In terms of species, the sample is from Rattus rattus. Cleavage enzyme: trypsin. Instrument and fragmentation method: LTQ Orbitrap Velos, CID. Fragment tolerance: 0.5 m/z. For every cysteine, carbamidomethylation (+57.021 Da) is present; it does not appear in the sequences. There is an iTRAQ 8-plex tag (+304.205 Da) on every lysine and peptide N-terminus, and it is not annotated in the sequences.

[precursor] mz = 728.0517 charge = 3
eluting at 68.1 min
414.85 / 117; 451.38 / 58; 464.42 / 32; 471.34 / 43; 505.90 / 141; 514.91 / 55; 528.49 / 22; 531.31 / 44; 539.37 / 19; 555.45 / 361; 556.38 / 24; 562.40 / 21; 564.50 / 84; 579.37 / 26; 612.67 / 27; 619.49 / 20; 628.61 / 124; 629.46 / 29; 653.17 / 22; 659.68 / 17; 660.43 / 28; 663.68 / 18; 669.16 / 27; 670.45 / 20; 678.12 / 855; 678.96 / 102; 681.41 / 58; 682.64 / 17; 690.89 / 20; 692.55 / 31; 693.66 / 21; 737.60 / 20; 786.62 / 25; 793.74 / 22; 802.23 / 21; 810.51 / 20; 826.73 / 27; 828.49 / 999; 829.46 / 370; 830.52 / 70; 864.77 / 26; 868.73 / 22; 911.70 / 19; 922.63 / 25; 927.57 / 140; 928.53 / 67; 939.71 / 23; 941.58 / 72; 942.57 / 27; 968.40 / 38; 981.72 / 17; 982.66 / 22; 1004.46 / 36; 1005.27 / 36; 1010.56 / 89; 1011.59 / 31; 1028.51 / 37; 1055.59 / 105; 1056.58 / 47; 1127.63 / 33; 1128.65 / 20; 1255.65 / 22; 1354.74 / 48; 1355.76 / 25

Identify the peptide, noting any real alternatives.
SM(+15.99)AAFLSVQVPAEDQIR (99%)

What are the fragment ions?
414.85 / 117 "y7++ or b5++"; 451.38 / 58 "n/a"; 464.42 / 32 "y8++"; 471.34 / 43 "n/a"; 505.90 / 141 "n/a"; 514.91 / 55 "n/a"; 528.49 / 22 "y9++"; 531.31 / 44 "y4"; 539.37 / 19 "b2"; 555.45 / 361 "b8-H2O++"; 556.38 / 24 "n/a"; 562.40 / 21 "n/a"; 564.50 / 84 "b8++"; 579.37 / 26 "n/a"; 612.67 / 27 "n/a"; 619.49 / 20 "n/a"; 628.61 / 124 "b9++"; 629.46 / 29 "n/a"; 653.17 / 22 "n/a"; 659.68 / 17 "n/a"; 660.43 / 28 "y5"; 663.68 / 18 "n/a"; 669.16 / 27 "n/a"; 670.45 / 20 "n/a"; 678.12 / 855 "y12++ or b10++"; 678.96 / 102 "n/a"; 681.41 / 58 "b4"; 682.64 / 17 "n/a"; 690.89 / 20 "n/a"; 692.55 / 31 "n/a"; 693.66 / 21 "n/a"; 737.60 / 20 "n/a"; 786.62 / 25 "n/a"; 793.74 / 22 "n/a"; 802.23 / 21 "n/a"; 810.51 / 20 "n/a"; 826.73 / 27 "n/a"; 828.49 / 999 "y7 or b5"; 829.46 / 370 "n/a"; 830.52 / 70 "n/a"; 864.77 / 26 "n/a"; 868.73 / 22 "n/a"; 911.70 / 19 "n/a"; 922.63 / 25 "n/a"; 927.57 / 140 "y8"; 928.53 / 67 "y8 M+1"; 939.71 / 23 "n/a"; 941.58 / 72 "b6"; 942.57 / 27 "b6 M+1"; 968.40 / 38 "n/a"; 981.72 / 17 "n/a"; 982.66 / 22 "n/a"; 1004.46 / 36 "n/a"; 1005.27 / 36 "n/a"; 1010.56 / 89 "b7-H2O"; 1011.59 / 31 "b7-H2O M+1"; 1028.51 / 37 "b7"; 1055.59 / 105 "y9"; 1056.58 / 47 "y9 M+1"; 1127.63 / 33 "b8"; 1128.65 / 20 "b8 M+1"; 1255.65 / 22 "b9"; 1354.74 / 48 "n/a"; 1355.76 / 25 "n/a"